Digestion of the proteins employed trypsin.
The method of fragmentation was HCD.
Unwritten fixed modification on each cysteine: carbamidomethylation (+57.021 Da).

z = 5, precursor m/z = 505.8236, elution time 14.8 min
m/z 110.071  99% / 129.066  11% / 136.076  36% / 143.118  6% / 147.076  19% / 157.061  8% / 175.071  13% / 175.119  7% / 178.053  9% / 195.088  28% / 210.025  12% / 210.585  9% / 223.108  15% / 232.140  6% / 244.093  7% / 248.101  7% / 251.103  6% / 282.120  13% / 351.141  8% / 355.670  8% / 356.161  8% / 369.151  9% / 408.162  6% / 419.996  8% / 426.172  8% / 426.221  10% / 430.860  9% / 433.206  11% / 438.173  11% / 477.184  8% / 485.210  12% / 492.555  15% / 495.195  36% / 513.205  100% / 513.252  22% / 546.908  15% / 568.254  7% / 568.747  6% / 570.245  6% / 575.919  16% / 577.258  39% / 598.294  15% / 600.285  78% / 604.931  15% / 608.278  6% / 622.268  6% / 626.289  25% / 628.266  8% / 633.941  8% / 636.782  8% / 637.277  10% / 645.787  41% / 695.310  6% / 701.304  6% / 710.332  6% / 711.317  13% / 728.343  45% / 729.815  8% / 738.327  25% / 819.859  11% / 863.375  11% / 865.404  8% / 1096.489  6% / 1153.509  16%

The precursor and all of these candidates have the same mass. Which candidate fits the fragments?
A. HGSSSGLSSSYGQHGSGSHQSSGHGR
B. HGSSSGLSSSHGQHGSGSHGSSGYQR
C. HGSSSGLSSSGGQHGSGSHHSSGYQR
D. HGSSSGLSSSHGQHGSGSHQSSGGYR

Option: A; peptide: HGSSSGLSSSYGQHGSGSHQSSGHGR.

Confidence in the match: 0.99
Fragment matches: {"imm(H)": 110.071, "imm(Y)": 136.076, "int(SS-CO)": 147.076, "int(SS-H2O)": 157.061, "int(SS)": 175.071, "y1": 175.119, "b2": 195.088, "int(SY-CO)": 223.108, "y2": 232.140, "b6-H2O(2+)": 248.101, "int(SY)": 251.103, "b3": 282.120, "b4-H2O": 351.141, "y7-H2O(2+)": 355.670, "y7-NH3(2+)": 356.161, "b4": 369.151, "y4": 426.221, "y13(3+)": 430.860, "y8(2+)": 433.206, "b5-H2O": 438.173, "a6": 485.210, "y15(3+)": 492.555, "b6-H2O": 495.195, "b6": 513.205, "y5": 513.252, "y16(3+)": 546.908, "y12-H2O(2+)": 568.254, "y12-NH3(2+)": 568.747, "y17(3+)": 575.919, "y12(2+)": 577.258, "a7": 598.294, "y6": 600.285, "y18(3+)": 604.931, "b7-H2O": 608.278, "b7": 626.289, "y19(3+)": 633.941, "y13-H2O(2+)": 636.782, "y13-NH3(2+)": 637.277, "y13(2+)": 645.787, "b8-H2O": 695.310, "y14-NH3(2+)": 701.304, "y7-H2O": 710.332, "y7-NH3": 711.317, "y7": 728.343, "y15-NH3(2+)": 729.815, "y15(2+)": 738.327, "y16(2+)": 819.859, "y17(2+)": 863.375, "y8": 865.404, "y11": 1096.489, "y12": 1153.509}